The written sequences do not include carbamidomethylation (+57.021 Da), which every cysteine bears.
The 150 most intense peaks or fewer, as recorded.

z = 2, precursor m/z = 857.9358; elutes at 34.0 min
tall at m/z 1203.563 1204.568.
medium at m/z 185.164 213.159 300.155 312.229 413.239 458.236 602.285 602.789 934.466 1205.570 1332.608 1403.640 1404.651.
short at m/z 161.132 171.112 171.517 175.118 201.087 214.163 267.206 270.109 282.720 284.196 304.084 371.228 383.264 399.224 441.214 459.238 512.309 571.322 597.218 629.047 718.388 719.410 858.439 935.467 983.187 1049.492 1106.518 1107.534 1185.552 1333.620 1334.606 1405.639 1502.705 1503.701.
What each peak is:
1203.563,y11
1204.568,y11 13C
213.159,b2
602.285,y11^2
458.236,y4
1205.570,y11 13C2
1404.651,y13 13C
1403.640,y13
602.789,y11^2 13C
413.239,int LVAE
300.155,int VAE
934.466,y8
1332.608,y12
312.229,b3
185.164,a2
1333.620,y12 13C
935.467,y8 13C
1106.518,y10
383.264,b4
718.388,y6
1502.705,y14
1503.701,y14 13C
1049.492,y9
459.238,y4 13C
441.214,y4-NH3
512.309,b5
1185.552,y11-H2O
171.112,int VA
571.322,y5
201.087,int AE
284.196,int LVA
214.163,b2 13C
175.118,y1
270.109,int PGD
Peptide matches:
- VLVAEPGDSEFLPGER (firm)
Molecular formula: C76H119N19O26 | Error: -0.2 ppm | Explained intensity: 91% | Bonds covered: 11 of 15 | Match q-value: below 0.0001 | Observed mass: 1713.857 Da

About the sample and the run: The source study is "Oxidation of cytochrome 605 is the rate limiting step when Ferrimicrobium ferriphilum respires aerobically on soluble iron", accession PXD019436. The sample was taken from Ferrimicrobium acidiphilum DSM 19497. Recorded for this sample: strain: DSM 19497; material: cells. Digestion enzyme: trypsin. Fragmentation: HCD; instrument: Orbitrap Fusion.